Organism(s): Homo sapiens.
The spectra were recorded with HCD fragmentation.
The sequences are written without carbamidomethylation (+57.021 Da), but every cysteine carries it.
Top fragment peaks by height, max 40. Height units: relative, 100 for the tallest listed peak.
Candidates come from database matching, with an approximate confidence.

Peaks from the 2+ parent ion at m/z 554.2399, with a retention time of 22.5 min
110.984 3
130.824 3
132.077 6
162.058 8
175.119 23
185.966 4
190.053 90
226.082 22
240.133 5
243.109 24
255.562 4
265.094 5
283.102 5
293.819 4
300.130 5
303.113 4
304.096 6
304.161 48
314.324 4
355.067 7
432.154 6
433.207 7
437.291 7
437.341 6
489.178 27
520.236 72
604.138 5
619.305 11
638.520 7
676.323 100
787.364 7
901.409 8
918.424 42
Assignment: [Acetyl]-M[Oxidation]NQGVSEER, very high, 99%
PTMs: acetylation on the N-terminus and oxidation on M1 | Organism: Homo sapiens | Neutral mass: 1106.465 Da
Ions assigned:
a1: 162.058
y1: 175.119
b1: 190.053
int NQ: 243.109
int NQG: 300.130
b2: 304.096
y2: 304.161
b3: 432.154
y3: 433.207
b4: 489.178
y4: 520.236
y5: 619.305
y6: 676.323
y7-NH3: 787.364
y8-NH3: 901.409
y8: 918.424